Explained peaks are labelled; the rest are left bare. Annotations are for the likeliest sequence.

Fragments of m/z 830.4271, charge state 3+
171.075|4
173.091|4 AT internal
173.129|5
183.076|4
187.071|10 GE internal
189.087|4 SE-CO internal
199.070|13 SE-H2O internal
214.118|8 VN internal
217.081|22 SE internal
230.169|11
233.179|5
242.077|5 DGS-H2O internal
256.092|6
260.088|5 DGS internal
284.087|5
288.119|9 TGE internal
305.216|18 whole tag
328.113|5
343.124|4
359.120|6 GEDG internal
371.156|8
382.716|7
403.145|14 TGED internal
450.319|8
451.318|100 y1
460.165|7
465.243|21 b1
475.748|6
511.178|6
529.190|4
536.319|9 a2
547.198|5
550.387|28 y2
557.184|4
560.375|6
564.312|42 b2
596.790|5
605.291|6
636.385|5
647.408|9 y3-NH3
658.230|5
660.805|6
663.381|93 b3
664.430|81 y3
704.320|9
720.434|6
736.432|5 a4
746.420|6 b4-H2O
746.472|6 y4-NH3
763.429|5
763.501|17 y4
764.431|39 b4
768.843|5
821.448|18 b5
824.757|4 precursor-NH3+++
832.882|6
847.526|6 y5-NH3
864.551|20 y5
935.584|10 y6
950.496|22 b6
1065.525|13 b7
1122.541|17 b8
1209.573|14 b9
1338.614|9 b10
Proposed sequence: (+304.21)-C(+57.02)VVTGEDGSESEATVNVK(+304.21)
Certainty: 99%
Modified residues: a TMTpro tag on the N-terminus, carbamidomethylation on C1 and a TMTpro tag on K18
Formula: C91[13C]14H175N23[15N]4O39S
Calculated monoisotopic mass: 2488.2612 Da
Precursor mass error: -0.7 ppm
Matched intensity: 81%
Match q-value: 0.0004
Order not shown by the fragments: S11-E12

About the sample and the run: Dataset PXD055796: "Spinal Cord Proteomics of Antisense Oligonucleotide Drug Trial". The sample derives from Homo sapiens. Experimental condition: run type: fraction series; material: spinal cord tissue; extract: high-pH reversed-phase peptide fraction; fraction: 58. Protease for the digest: trypsin. Recorded with HCD fragmentation (instrument: Orbitrap Astral).